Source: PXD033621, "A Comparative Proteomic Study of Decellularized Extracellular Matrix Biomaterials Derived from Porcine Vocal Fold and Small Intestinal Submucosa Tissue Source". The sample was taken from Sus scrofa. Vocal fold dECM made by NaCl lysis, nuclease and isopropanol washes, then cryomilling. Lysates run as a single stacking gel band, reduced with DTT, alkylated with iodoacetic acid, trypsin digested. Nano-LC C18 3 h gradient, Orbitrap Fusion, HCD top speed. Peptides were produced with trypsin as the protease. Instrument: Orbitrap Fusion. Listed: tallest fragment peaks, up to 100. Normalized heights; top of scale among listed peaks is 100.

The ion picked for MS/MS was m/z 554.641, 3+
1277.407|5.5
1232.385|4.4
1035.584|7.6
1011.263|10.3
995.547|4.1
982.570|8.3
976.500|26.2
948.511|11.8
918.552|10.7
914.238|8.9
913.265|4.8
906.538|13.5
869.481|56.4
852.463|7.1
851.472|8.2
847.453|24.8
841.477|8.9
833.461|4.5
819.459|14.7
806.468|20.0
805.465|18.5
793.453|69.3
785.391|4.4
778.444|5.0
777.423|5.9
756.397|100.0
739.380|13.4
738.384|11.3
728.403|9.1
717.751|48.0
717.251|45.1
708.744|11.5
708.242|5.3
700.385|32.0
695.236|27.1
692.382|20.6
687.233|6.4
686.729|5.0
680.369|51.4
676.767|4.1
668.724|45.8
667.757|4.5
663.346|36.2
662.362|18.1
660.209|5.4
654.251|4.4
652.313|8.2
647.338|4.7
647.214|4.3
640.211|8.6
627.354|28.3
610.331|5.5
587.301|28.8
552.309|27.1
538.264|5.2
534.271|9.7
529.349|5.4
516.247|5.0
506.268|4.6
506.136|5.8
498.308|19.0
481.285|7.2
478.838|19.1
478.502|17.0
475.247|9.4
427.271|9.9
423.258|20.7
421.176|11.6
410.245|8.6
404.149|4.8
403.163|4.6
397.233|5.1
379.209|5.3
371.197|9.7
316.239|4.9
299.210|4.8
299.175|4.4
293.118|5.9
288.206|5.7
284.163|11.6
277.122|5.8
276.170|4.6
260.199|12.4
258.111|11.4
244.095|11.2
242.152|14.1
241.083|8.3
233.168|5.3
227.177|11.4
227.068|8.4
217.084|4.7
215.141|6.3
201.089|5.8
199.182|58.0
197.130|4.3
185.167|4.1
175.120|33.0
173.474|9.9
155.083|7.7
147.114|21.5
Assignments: 147.114: y1+ | 260.199: y2+ | 299.175: int. GLQ | 299.210: b3+ | 371.197: int. LQE | 397.233: y6++ | 403.163: int. QEY-H2O | 410.245: b4-NH3+ | 421.176: int. QEY | 427.271: b4+ | 481.285: b5-NH3+ | 498.308: b5+ | 552.309: y4+ | 610.331: b6-NH3+ | 627.354: b6+ | 662.362: y5-H2O+ | 663.346: y5-NH3+ | 680.369: y5+ | 728.403: a7+ | 738.384: b7-H2O+ | 756.397: b7+ | 793.453: y6+ | 851.472: b8-H2O+ | 852.463: b8-NH3+ | 869.481: b8+ | 906.538: y7+ | 982.570: b9+ | 1035.584: y8+
Assignment: KGLQAEEILQEYLK (0.99)
Formula: C75H124N18O24 | Theoretical neutral mass: 1660.9036 Da | Backbone bonds with an ion: 10 of 13 | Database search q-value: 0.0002 | Residues the ladder does not order: K1-L3, E11-Y12